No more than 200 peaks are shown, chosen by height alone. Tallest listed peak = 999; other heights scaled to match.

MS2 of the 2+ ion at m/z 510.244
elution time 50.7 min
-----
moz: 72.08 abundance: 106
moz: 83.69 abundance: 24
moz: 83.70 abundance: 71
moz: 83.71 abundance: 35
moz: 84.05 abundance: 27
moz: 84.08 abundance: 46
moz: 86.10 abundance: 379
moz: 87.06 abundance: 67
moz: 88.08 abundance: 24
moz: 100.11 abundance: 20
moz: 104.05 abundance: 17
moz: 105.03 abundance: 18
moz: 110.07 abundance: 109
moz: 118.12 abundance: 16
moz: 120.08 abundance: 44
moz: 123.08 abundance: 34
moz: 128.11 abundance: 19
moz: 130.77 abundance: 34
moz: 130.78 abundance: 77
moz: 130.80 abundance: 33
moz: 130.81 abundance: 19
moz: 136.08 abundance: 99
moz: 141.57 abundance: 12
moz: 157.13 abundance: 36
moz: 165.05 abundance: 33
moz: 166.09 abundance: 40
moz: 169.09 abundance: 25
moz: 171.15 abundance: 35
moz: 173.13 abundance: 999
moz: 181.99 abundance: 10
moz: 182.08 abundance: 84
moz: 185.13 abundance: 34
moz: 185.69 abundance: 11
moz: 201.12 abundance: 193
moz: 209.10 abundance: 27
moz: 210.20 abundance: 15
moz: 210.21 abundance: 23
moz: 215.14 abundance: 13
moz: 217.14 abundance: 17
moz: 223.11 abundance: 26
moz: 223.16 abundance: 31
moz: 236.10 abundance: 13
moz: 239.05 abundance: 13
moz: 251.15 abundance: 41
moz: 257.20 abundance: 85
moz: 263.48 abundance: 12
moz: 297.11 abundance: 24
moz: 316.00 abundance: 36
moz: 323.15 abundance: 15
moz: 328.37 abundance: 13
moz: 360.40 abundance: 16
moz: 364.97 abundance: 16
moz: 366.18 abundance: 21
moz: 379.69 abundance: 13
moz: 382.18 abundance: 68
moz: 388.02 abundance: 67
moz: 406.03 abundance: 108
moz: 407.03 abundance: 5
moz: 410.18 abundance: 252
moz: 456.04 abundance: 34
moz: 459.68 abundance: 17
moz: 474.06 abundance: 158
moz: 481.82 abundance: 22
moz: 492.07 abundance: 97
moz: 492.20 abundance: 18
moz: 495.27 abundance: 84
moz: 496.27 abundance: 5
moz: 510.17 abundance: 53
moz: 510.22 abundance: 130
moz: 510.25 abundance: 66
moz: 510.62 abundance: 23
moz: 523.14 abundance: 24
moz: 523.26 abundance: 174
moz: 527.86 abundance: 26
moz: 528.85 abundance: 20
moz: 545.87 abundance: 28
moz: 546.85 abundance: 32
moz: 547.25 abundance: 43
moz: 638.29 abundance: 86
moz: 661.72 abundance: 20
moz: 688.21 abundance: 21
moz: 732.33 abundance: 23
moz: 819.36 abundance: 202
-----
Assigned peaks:
Imm-L/I	86.10
Imm-N	87.06
Imm-H	110.07
Imm-Y	136.08
a2	173.13
y1	182.08
b2	201.12
int. AH	209.10
int. HI-CO	223.16
int. HI	251.15
y2	297.11
int. NAH	323.15
int. HID	366.18
int. SNAH	410.18
y4	547.25
y6	732.33
y7	819.36
Peptide call: SLSNAHIDY, 99%
Chemical formula: C44H66N12O16 | Monoisotopic mass: 1018.4720 Da | Intensity explained: 50% | Backbone bonds with an ion: 5 of 8 | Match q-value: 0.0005 | Species: Homo sapiens | Precursor neutral mass: 1018.473 Da | Order not fixed by the main ion series: S1-L2, N4-A5, H6-I7

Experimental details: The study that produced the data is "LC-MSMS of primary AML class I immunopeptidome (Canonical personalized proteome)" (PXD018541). The sample is from Homo sapiens. Conditions of this sample: material: leukemic blasts; clinical group: acute myeloid leukemia; extract: MHC class I peptides. Peptides analyzed as is, no protease digest. Instrument for these spectra: Q Exactive HF.